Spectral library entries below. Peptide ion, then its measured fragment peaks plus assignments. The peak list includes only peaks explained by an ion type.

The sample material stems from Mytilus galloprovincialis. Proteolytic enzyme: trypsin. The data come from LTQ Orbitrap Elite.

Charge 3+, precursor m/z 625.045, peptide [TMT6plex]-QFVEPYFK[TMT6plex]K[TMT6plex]
101.071	49	Q immonium
120.081	98	F immonium
136.076	147	Y immonium
230.170	999	intact tag
330.234	160	a1
358.229	347	b1
376.276	246	y1
505.298	298	b2
604.365	246	b3
705.412	62	a4
733.410	437	b4
733.535	105	y2
1140.714	628	y5
1269.760	118	y6
1368.837	165	y7
Confidence in the match: very strong

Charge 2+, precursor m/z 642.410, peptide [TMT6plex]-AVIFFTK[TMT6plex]
120.081	288	F immonium
230.170	999	intact tag
273.212	258	a1
301.208	642	b1
372.281	188	a2
376.275	194	y1
400.276	609	b2
477.323	140	y2
485.365	101	a3
513.361	554	b3
624.391	336	y3
660.428	375	b4
771.463	483	y4
807.495	162	b5
884.543	371	y5
983.606	169	y6
Confidence in the match: very strong